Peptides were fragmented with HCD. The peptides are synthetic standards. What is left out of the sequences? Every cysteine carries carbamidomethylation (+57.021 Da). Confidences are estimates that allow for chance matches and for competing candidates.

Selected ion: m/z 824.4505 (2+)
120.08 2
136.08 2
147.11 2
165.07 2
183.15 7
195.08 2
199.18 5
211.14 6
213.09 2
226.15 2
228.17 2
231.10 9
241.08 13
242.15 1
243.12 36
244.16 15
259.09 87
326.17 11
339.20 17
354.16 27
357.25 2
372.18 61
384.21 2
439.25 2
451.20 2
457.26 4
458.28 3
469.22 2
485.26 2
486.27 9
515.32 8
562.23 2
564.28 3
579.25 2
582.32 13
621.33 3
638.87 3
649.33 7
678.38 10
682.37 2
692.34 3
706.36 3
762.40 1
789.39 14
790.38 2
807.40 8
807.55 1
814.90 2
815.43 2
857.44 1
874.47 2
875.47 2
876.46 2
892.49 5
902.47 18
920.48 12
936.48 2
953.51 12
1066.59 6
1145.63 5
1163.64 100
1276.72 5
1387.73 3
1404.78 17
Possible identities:
1) EELIPLQFYGTLPK (confidence 99%)
Modifications: none; Molecular formula: C79H122N16O22; Monoisotopic mass: 1646.8920 Da; Matched intensity: 69%; Observed mass: 1646.886 Da; Stretches of unproven order: Q7-F8, G10-T11
Annotation: {"120.08": "immonium F", "136.08": "immonium Y", "147.11": "y1", "183.15": "int. IP-28", "211.14": "int. IP", "226.15": "y2-18", "231.10": "a2", "241.08": "b2-18", "242.15": "int. LQ", "244.16": "y2", "259.09": "b2", "339.20": "int. PLQ", "354.16": "b3-18", "357.25": "y3", "372.18": "b3", "457.26": "a4", "485.26": "b4", "486.27": "int. PLQF", "515.32": "y5", "638.87": "y11^2", "649.33": "int. PLQFY", "678.38": "y6", "706.36": "int. PLQFYG", "936.48": "y8-17", "953.51": "y8", "1066.59": "y9", "1145.63": "y10-18", "1163.64": "y10", "1276.72": "y11"}